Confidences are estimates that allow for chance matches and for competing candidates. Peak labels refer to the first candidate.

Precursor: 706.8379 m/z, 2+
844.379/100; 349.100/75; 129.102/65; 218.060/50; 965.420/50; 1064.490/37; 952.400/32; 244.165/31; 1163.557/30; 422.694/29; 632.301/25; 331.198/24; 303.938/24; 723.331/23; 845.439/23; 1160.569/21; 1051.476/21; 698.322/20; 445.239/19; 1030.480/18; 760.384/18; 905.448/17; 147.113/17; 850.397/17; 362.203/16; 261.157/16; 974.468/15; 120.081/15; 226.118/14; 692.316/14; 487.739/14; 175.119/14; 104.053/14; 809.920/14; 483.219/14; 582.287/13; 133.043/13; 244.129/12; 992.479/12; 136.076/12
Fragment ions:
ion	m/z
y1	147.113
y2	261.157
y3	362.203
b5	692.316
b7	952.400
b8	1051.476
y1-H2O	129.102
y2-NH3	244.129
precursor-NH3^2	698.322
Imm-M	104.053
Imm-F	120.081
Imm-C(cam)	133.043
Proposed peptide: RC(cam)EFVMEVTNK (confidence 0.99)
Modified residues: carbamidomethylation on C2; Theoretical neutral mass: 1411.6588 Da; Precursor error: +1.7 ppm; Intensity explained: 25%; Bonds covered: 5 of 10; Taxon: Mus musculus; Order not shown by the fragments: R1-V5, M6-E7
Further peaks fit a co-eluting peptide: C(cam)GMVDDQFESPK, 2+, precursor 706.80. Ions: b2 218.060, y2 244.165, y3 331.198, b3 349.100, y7 850.397, y8 965.420, y9 1064.490

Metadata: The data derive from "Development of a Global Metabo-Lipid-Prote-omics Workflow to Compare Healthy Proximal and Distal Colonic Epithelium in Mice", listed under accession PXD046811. Species sampled: Mus musculus. Experimental condition: genotype: wild type; health: healthy. enzyme=trypsin. The mass spectrometer used was Q Exactive HF-X, with HCD as the fragmentation method.